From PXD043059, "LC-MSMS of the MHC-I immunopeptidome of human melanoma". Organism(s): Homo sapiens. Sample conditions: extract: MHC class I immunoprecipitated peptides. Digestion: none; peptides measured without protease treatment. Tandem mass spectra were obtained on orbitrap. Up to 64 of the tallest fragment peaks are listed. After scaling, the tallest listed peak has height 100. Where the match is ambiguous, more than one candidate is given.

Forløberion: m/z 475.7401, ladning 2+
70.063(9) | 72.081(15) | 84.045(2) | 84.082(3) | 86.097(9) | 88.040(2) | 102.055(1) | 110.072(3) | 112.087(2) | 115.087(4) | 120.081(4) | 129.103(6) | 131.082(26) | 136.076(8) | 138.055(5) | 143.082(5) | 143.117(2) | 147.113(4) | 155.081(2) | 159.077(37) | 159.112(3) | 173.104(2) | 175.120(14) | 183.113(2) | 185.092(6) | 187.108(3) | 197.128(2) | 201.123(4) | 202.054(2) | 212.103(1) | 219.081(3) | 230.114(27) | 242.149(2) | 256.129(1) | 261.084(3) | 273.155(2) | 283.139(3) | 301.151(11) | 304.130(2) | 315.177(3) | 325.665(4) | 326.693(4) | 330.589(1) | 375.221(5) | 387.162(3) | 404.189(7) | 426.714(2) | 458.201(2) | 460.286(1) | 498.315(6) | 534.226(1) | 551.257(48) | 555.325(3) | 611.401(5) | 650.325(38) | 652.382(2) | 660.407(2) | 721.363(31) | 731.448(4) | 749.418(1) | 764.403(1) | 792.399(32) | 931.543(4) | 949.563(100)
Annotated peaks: {"72.081": "Imm-V", "88.040": "Imm-D", "112.087": "Imm-R-NH3", "115.087": "internal-AA-CO", "120.081": "Imm-F", "131.082": "a2", "143.082": "internal-AA", "159.077": "b2", "175.120": "y1", "212.103": "b3-H2O", "230.114": "b3", "242.149": "internal-AAV", "273.155": "a4", "283.139": "b4-H2O", "301.151": "b4", "325.665": "y5 2+", "387.162": "y3-NH3", "404.189": "y3", "534.226": "y4-NH3", "551.257": "y4", "650.325": "y5", "721.363": "y6", "792.399": "y7"}
Interpretation: SAAAVFNDR - 0.99
Mods: none; Molecular formula: C40H63N13O14; Calculated mass: 949.4617 Da; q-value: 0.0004; Source protein: E3 ubiquitin-protein ligase RNF213 (RNF213, Q63HN8); Protein positions: 1975-1983; Organism: Homo sapiens; Observed mass: 949.466 Da; Order not shown by the fragments: S1-A2, N7-D8